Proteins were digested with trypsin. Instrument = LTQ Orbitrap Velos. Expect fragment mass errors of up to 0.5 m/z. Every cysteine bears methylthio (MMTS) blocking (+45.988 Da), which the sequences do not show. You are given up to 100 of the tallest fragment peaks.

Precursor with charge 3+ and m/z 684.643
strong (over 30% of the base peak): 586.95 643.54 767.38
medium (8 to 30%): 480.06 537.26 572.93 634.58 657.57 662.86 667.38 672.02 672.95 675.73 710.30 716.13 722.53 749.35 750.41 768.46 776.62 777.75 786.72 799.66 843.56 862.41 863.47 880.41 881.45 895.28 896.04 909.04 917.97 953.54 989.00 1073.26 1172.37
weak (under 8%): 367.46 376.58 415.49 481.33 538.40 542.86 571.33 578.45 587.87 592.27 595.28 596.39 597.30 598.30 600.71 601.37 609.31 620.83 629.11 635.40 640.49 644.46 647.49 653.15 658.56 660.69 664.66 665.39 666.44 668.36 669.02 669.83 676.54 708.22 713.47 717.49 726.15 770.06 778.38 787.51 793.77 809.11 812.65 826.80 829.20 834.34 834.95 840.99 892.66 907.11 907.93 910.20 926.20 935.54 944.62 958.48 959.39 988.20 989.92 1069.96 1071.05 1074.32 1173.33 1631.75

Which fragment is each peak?
y4	480.06
y5 +E	609.31
y6 +T	710.30
y7 +G	767.38
y8 +L	880.41
b6	716.13
b7 +L	829.20
b9 +ED	1073.26
b9^2+	537.26
b10 +V	1172.37
b10^2+	586.95
b11^2+ +L	643.54
b12^2+ +G	672.02
b13^2+ +T	722.53
b14^2+ +E	786.72
b15^2+ +I	843.56
b16^2+ +C	917.97
b17^2+ +A	953.54
y7-H2O	749.35
y8-H2O	862.41
b12-H2O^2+	662.86
b16-H2O^2+	909.04
y7-H2O isotope	750.41
y7 isotope	768.46
y8-H2O isotope	863.47
y8 isotope	881.45
b9 isotope	1074.32
b10 isotope	1173.33

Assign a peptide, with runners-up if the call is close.
HLSCTQLEDVLGTEICAK (90%)

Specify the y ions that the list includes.
y4, y5, y6, y7 and y8.

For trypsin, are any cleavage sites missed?
No site was missed.